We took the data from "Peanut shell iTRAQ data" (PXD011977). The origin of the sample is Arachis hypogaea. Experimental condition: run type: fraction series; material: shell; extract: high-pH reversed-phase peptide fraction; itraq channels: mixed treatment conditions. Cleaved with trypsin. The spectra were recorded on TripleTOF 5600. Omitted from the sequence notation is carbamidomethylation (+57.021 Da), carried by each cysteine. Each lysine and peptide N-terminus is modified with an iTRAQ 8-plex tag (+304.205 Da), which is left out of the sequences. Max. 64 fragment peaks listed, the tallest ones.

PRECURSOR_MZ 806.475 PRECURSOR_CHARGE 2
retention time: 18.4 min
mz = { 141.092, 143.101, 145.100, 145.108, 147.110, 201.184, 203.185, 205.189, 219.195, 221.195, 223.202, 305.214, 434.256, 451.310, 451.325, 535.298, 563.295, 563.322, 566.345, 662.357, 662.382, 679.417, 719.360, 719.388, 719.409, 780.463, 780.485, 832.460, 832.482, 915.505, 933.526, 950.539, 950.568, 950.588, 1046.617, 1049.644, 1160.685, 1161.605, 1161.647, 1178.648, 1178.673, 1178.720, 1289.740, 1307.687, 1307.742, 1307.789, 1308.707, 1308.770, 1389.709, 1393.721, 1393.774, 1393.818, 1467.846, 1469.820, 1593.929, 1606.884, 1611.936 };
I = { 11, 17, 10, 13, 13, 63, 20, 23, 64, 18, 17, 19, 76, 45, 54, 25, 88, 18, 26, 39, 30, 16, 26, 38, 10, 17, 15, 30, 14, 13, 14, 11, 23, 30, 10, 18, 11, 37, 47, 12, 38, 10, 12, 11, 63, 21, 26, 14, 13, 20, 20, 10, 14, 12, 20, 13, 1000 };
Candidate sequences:
* EEVGLTLDK (prob. 0.99)
Modifications: only the fixed ones | Theoretical neutral mass: 1610.9341 Da | Share of listed intensity explained: 66% | Cleavages seen: 8 of 8 | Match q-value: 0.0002 | Observed mass: 1610.935 Da | Order taken from the database: none
Peak assignments:
305.214	tag ion
434.256	b1
451.325	y1
535.298	a2
563.295	b2
566.345	y2
662.357	b3
679.417	y3
719.388	b4
780.485	y4
832.482	b5
915.505	b6-H2O
933.526	b6
950.588	y6
1046.617	b7
1049.644	y7
1160.685	y8-H2O
1161.647	b8
1178.673	y8
1611.936	precursor